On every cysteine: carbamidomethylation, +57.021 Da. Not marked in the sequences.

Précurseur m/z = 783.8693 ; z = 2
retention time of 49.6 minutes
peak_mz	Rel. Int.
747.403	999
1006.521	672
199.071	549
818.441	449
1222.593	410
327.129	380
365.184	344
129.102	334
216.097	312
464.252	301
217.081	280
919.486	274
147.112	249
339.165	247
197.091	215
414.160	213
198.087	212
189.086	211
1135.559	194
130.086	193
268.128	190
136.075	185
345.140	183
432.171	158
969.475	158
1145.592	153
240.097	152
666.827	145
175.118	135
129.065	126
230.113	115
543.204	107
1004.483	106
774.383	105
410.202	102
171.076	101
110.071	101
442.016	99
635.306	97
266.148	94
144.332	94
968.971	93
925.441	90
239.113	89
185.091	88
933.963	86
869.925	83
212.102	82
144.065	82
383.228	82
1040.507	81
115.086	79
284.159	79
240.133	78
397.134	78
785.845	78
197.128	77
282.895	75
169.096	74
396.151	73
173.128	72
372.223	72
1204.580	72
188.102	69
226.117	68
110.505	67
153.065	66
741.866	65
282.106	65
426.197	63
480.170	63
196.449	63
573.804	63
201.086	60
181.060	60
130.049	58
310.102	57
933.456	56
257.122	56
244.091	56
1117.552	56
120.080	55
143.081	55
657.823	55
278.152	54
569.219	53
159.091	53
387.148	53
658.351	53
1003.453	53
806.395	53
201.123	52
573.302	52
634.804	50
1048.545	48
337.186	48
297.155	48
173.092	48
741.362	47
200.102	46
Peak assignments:
- 147.112: y1 +K
- 278.152: y2 +M
- 365.184: y3 +S
- 464.252: y4 +V
- 747.403: y7 +PSV
- 818.441: y8 +A
- 919.486: y9 +T
- 1006.521: y10 +S
- 1135.559: y11 +E
- 1222.593: y12 +S
- 217.081: b2 +DT
- 345.140: b3 +Q
- 432.171: b4 +S
- 129.102: y1-H2O
- 130.086: y1-NH3
- 1117.552: y11-H2O
- 1204.580: y12-H2O
- 666.827: y13-H2O++
- 199.071: b2-H2O
- 327.129: b3-H2O
- 414.160: b4-H2O
- 543.204: b5-H2O
- 189.086: a2
- 169.096: internal-AP
- 173.092: internal-TA
- 185.091: internal-PS
- 188.102: internal-QS-CO
- 198.087: internal-QS-H2O
- 212.102: internal-TQ-H2O
- 216.097: internal-QS
- 230.113: internal-TQ
- 266.148: internal-PSV-H2O
- 284.159: internal-PSV
- 383.228: internal-PSVV
Putative peptide: DTQSESTAPSVVSMK
Confidence in the match: 99%
Next best: n/a
Modifications: none
Calculated mass: 1565.7243 Da
Matched intensity: 59%
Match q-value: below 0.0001
Observed mass: 1565.724 Da

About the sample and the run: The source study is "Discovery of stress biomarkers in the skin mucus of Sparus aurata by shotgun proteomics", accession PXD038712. Sample organism: Sparus aurata. Conditions of this sample: material: skin mucus; treatment: hypoxia. Peptides were produced with trypsin as the protease. Mass spectrometer: Q Exactive.